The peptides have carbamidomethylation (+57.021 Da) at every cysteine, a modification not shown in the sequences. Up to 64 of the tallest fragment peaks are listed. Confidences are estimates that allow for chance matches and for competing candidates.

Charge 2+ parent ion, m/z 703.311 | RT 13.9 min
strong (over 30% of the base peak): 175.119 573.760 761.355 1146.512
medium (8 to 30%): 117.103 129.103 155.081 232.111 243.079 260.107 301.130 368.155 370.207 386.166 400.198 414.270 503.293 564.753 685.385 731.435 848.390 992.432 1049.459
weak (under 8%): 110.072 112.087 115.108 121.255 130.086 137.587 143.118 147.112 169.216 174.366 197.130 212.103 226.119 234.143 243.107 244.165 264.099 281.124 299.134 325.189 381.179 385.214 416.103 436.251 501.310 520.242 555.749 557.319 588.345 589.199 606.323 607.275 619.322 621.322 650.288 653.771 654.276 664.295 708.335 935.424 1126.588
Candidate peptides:
1. VCPGGSSPGSSSGGGR | very strong, 99%
Modified residues: only the fixed ones
Molecular formula: C53H88N20O23S
Calculated mass: 1404.6052 Da
Backbone bonds with an ion: 11 of 15
Protein: Ankyrin repeat domain-containing protein SOWAHC (SOWAHC, Q53LP3)
Measured neutral mass: 1404.607 Da
Order not fixed by the main ion series: S11-G15
Explained peaks: 175.119 (y1) | 520.242 (y6) | 607.275 (y7) | 664.295 (y8) | 761.355 (y9) | 381.179 (y9^2) | 848.390 (y10) | 935.424 (y11) | 992.432 (y12) | 1049.459 (y13) | 1146.512 (y14) | 573.760 (y14^2) | 653.771 (y15^2) | 260.107 (b2) | 564.753 (y14-H2O^2) | 232.111 (a2) | 155.081 (int. PG) | 212.103 (int. PGG) | 299.134 (int. PGGS) | 386.166 (int. PGGSS) | 112.087 (imm(R-NH3)) | 654.276 (y15^2 13C)

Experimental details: The sample material stems from Homo sapiens. Conditions of this sample: material: liver tissue; method: LC-MS/MS, Q Exactive HF. The fragmentation method was HCD.